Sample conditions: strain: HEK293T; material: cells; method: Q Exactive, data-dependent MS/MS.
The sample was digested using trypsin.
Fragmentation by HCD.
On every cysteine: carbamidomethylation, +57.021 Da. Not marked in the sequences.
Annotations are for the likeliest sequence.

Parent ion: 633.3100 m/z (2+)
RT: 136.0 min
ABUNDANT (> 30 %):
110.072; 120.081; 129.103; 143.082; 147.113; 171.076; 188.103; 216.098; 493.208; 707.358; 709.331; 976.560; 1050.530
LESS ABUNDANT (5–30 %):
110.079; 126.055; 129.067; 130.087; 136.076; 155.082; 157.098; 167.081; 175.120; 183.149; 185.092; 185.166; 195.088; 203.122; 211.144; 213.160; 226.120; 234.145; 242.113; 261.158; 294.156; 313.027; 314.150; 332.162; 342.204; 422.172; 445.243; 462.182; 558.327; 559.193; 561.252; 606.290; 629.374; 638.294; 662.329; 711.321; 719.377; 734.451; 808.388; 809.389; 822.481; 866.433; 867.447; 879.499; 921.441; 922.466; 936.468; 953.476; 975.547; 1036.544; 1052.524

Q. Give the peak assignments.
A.
* 147.113 = y1 +K
* 422.172 = y3 +CN[+0.9840]
* 493.208 = y4 +A
* 606.290 = y5 +I
* 719.377 = y6 +L
* 953.476 = y8 +SF
* 1050.530 = y9 +P
* 216.098 = b2 +NT
* 129.103 = y1-18
* 130.087 = y1-17
* 188.103 = a2
* 314.150 = int PSF-18
* 332.162 = int PSF
* 445.243 = int PSFL
* 558.327 = int PSFLI
* 120.081 = imm. F

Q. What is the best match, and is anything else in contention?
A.
1. NTPSFLIACN[+0.9840]K | 90%

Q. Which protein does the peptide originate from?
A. Signal recognition particle receptor subunit beta (SRPRB, Q9Y5M8), residues 171 to 181.